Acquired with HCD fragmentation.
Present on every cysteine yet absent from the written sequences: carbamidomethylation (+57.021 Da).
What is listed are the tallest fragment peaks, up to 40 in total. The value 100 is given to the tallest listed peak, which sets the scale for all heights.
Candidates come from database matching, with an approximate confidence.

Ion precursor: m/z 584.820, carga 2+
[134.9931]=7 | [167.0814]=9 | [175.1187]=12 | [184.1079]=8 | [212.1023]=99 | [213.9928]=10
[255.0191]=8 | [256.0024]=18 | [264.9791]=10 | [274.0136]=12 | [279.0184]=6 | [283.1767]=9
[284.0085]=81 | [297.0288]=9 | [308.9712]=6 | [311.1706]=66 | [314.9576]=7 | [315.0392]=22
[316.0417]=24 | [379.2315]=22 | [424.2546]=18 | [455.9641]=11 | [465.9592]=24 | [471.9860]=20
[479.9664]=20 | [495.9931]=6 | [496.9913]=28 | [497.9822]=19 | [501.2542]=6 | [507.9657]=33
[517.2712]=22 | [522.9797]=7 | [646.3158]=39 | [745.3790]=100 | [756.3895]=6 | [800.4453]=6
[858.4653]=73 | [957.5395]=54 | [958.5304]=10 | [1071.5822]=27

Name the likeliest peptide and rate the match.
PNVIVEVQDR 99%

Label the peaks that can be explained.
y1 = 175.1187, a2 = 184.1079, b2 = 212.1023, a3 = 283.1767, b3 = 311.1706, b4 = 424.2546, y4 = 517.2712, y5 = 646.3158, y6 = 745.3790, y7 = 858.4653, y8 = 957.5395, y9 = 1071.5822

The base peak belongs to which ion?
The identity of the m/z 745.3790 peak is y6: the last 6 residues (VEVQDR), charge 1+.

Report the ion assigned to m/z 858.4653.
The identity of the m/z 858.4653 peak is y7: the last 7 residues (IVEVQDR), charge 1+.

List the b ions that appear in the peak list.
b2, b3 and b4.